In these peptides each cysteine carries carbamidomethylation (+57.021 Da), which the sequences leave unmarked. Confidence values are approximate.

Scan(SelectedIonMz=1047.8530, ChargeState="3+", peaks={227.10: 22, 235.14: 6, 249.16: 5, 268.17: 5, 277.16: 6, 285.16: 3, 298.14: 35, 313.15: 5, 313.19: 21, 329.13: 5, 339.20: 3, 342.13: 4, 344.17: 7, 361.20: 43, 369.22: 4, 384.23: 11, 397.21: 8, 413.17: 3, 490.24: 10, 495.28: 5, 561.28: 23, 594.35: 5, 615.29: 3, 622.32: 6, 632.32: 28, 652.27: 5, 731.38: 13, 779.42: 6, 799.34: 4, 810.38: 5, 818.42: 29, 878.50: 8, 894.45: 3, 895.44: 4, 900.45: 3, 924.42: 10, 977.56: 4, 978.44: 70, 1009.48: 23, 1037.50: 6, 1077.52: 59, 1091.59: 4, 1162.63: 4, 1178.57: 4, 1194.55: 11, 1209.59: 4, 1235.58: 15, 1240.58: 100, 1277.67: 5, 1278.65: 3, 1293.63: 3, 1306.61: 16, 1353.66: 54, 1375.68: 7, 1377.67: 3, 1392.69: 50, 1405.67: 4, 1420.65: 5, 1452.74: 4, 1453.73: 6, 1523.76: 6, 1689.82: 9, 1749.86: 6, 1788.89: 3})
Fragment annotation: y2 +WR (361.20); y3 +E (490.24); y4 +A (561.28); y5 +A (632.32); y6 +V (731.38); y7 +S (818.42); y8 +C (978.44); y9 +V (1077.52); y10 +Y (1240.58); y11 +I (1353.66); y12 +V (1452.74); y13 +A (1523.76); y15 +PE (1749.86); b3 +VVN (313.19); b4 +A (384.23); b8 (878.50); b9 +V (977.56); b10 +N (1091.59); b11 +A (1162.63); b12 +D (1277.67); b13 +D (1392.69); b16 +PEA (1689.82); b17 +V (1788.89); y2-NH3 (344.17); y5-NH3 (615.29); b13-NH3 (1375.68); int(PE) (227.10); int(IY-CO) (249.16); int(IY) (277.16); int(VNA) (285.16); int(PEA) (298.14); int(DPE) (342.13); int(PEAV) (397.21); int(DPEA) (413.17); int(PIFH) (495.28)
Interpretation: VVNAPIFHVNADDPEAVIYVCSVAAEWR
Estimated confidence: 0.99
Mods: only the fixed ones
Elemental formula: C142H213N37O42S
Theoretical neutral mass: 3140.5390 Da
Error: -0.6 ppm
Cleavages seen: 20 of 27
From protein: 2-oxoglutarate dehydrogenase-like, mitochondrial (Ogdhl, E9Q7L0)
Position in protein: 473-500
Stretches of unproven order: V1-N3, P5-H8, P14-E15, W27-R28

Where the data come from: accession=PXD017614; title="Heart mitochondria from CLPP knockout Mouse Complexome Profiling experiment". Sample origin: Mus musculus. Recorded for this sample: material: heart mitochondria; extract: digitonin, BN-PAGE gel slices. Proteins were cut into peptides with trypsin. The data come from Q Exactive. Fragment peaks have been charge-reduced to 1+ wherever their charge could be determined.